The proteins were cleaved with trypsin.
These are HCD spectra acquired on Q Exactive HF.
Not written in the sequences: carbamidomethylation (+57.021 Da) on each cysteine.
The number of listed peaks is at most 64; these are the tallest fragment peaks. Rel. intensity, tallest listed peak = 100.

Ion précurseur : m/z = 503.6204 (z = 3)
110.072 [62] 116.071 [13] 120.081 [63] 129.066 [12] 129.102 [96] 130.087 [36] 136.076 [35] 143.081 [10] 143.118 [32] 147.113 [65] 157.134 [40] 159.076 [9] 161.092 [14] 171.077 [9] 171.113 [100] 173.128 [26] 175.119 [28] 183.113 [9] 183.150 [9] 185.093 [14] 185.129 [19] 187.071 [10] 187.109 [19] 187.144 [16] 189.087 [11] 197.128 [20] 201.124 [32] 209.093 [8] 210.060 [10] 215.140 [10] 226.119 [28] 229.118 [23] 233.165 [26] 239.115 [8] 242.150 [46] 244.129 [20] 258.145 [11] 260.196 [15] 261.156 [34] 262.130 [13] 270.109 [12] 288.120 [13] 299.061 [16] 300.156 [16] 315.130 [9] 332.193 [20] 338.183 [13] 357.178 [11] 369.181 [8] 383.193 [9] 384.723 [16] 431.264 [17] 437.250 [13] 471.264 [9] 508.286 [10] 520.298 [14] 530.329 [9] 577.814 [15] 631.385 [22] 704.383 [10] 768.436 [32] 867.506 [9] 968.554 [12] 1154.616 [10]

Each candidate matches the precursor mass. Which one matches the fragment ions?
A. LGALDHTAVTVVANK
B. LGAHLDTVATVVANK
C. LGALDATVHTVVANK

C, that is, LGALDATVHTVVANK. How many b and y ions match? 11 for A, 8 for B and 14 for C.

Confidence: near certain, 99%
Annotation:
| m/z | ion |
|---|---|
| 171.11 | b2 |
| 129.10 | y1-H2O |
| 147.11 | y1 |
| 110.07 | imm H |
| 242.15 | b3 |
| 157.13 | int. AL-CO |
| 130.09 | y1-NH3 |
| 261.16 | y2 |
| 143.12 | a2 |
| 768.44 | y7 |
| 201.12 | int. TV |
| 173.13 | int. TV-CO |
| 229.12 | int. LD |
| 244.13 | y2-NH3 |
| 332.19 | y3 |
| 185.13 | int. AL |
| 431.26 | y4 |
| 300.16 | int. ALD |
| 384.72 | y7 2+ |
| 577.81 | y11 2+ |
| 520.30 | y10 2+ |
| 288.12 | int. DAT |
| 437.25 | int. VHTV |
| 338.18 | int. TVH |
| 129.07 | int. GA |
| 270.11 | int. DAT-H2O |
| 968.55 | y9 |
| 357.18 | int. GALD |
| 187.07 | int. DA |
| 1154.62 | y11 |
| 159.08 | int. DA-CO |
| 183.11 | int. TV-H2O |
| 867.51 | y8 |
| 530.33 | y5 |
| 239.12 | int. HT |